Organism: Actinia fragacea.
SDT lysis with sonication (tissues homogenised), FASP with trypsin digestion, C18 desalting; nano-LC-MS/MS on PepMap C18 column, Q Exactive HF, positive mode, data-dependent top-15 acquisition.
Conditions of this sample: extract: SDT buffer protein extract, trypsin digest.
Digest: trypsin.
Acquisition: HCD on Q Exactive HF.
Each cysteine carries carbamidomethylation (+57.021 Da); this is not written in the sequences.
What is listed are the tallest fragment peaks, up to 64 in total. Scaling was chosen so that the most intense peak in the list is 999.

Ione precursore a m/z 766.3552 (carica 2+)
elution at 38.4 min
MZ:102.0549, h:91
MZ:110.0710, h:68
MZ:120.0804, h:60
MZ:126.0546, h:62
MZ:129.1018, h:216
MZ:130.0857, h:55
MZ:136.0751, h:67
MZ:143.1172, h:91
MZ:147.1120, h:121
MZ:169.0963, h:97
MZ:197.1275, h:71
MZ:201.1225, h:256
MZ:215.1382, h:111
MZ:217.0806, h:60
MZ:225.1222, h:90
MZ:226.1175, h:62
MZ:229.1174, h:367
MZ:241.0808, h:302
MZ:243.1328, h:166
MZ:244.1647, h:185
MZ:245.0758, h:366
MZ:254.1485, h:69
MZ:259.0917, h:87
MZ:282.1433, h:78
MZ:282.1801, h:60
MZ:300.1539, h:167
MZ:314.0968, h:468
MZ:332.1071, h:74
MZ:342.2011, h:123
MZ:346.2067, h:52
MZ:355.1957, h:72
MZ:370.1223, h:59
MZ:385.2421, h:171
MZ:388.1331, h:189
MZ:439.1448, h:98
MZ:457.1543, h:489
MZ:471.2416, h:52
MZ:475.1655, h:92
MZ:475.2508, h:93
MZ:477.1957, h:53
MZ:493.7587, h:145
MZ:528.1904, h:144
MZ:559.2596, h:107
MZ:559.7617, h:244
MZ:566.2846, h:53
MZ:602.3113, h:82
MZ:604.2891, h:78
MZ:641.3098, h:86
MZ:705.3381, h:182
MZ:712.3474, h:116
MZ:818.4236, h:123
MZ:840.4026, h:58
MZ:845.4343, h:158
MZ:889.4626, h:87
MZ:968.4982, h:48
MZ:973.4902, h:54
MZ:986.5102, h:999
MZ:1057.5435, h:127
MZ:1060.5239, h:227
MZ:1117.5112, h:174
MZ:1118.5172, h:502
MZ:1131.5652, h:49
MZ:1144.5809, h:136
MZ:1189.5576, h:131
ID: [+42.0106]-TDESAPALTEEAQK (99%)
Modified residues: acetylation on the N-terminus; Molecular formula: C63H102N16O28; Theoretical neutral mass: 1530.7049 Da; Precursor error: -5.9 ppm; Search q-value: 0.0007; Protein: Heterogeneous nuclear ribonucleoprotein R-like (LOC116302305, A0A6P8IKW7); Stretches of unproven order: T1-D2, A12-Q13
Explained peaks:
- y9, 986.5102
- b4-H2O, 457.1543
- int DES-H2O, 314.0968
- b2-H2O, 241.0808
- y1-H2O, 129.1018
- b3, 388.1331
- y6, 705.3381
- y9 2+, 493.7587
- b5-H2O, 528.1904
- y11, 1144.5809
- y10, 1057.5435
- y7, 818.4236
- y1, 147.1120
- y4, 475.2508
- b4, 475.1655
- imm. E, 102.0549
- b2, 259.0917
- y8, 889.4626
- int PALTEE, 641.3098
- y5, 604.2891
- int DES, 332.1071
- int PAL, 282.1801
- b3-H2O, 370.1223
- y1-NH3, 130.0857
- y3, 346.2067
- y9-H2O, 968.4982